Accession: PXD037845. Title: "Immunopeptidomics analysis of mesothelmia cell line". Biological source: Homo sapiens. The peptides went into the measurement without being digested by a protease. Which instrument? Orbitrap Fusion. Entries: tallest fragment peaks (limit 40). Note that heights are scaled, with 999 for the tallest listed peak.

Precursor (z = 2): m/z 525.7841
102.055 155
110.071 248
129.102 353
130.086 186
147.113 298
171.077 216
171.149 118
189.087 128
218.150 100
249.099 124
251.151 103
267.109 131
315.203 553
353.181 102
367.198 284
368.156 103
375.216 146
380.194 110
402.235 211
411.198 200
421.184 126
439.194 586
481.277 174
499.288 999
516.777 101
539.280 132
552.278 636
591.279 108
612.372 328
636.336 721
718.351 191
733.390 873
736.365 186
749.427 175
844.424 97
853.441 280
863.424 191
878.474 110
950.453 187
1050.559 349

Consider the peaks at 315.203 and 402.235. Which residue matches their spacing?
The peaks are 87.032 apart, matching serine (S) with residue mass 87.032.

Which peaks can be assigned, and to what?
147.11 = y1, 218.15 = y2, 315.20 = y3, 402.24 = y4, 499.29 = y5, 612.37 = y6, 749.43 = y7, 375.22 = y7++, 878.47 = y8, 439.19 = b4, 552.28 = b5, 736.37 = b7, 129.10 = y1-H2O, 130.09 = y1-NH3, 481.28 = y5-H2O, 421.18 = b4-H2O, 718.35 = b7-H2O, 411.20 = a4, 516.78 = precursor-H2O++, 1050.56 = precursor, 249.10 = EH-H2O internal, 251.15 = HI internal, 267.11 = EH internal, 353.18 = PSPA internal, 368.16 = TEH internal, 380.19 = EHI internal, 102.06 = immonium E, 110.07 = immonium H

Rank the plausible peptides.
ATEHIPSPAK - 99%

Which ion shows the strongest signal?
For m/z 499.288, the assignment is y5: the last 5 residues (PSPAK), charge 1+.

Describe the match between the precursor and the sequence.
Computed m/z 525.7826, giving +2.9 ppm error.

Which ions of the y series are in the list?
y1, y2, y3, y4, y5, y6, y7 and y8.

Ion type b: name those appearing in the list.
b4, b5 and b7.